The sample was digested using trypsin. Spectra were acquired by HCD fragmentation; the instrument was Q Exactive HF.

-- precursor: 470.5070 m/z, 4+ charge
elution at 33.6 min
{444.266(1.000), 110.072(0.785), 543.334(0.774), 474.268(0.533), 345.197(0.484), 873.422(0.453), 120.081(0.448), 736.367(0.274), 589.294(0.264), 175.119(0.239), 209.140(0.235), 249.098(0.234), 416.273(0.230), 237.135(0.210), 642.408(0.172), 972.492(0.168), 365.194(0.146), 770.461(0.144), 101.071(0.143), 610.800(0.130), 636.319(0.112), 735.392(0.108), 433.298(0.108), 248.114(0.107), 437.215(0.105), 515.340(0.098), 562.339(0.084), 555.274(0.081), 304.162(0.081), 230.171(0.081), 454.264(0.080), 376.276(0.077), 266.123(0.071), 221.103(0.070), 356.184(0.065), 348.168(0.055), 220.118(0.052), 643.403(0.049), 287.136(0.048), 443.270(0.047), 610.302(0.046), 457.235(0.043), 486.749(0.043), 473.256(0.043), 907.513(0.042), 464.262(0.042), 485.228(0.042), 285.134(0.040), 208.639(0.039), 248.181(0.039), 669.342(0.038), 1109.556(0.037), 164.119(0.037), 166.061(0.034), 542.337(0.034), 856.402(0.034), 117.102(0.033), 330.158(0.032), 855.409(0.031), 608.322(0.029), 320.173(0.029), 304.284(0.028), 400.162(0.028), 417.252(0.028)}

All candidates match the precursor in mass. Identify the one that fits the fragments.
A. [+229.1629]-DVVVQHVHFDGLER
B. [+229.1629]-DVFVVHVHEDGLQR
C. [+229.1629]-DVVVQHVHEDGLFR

A ([+229.1629]-DVVVQHVHFDGLER).

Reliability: near certain, 99%
Fragment assignments:
444.266,b2
110.072,imm. H
543.334,b3
474.268,y4
345.197,b1
873.422,y7
120.081,imm. F
736.367,y6
589.294,y5
175.119,y1
209.140,internal-HV-CO
416.273,a2
237.135,internal-HV
642.408,b4
972.492,y8
365.194,internal-VQH
770.461,b5
101.071,imm. Q
610.800,y10-NH3++
437.215,y7++
515.340,a3
555.274,y9++
304.162,y2
230.171,intact tag
454.264,b6++
266.123,internal-QH
287.136,y2-NH3
610.302,y10-H2O++
486.749,y8++
907.513,b6
464.262,internal-VVQH
285.134,internal-HF
1109.556,y9
856.402,y7-NH3
855.409,y7-H2O
400.162,internal-HFD
Another precursor seems to contribute: [+229.1629]-ADGYVLEGK[+229.1629] (3+), giving y1 376.276, y2 433.298, b3 473.256, y3 562.339, b4 636.319, b5 735.392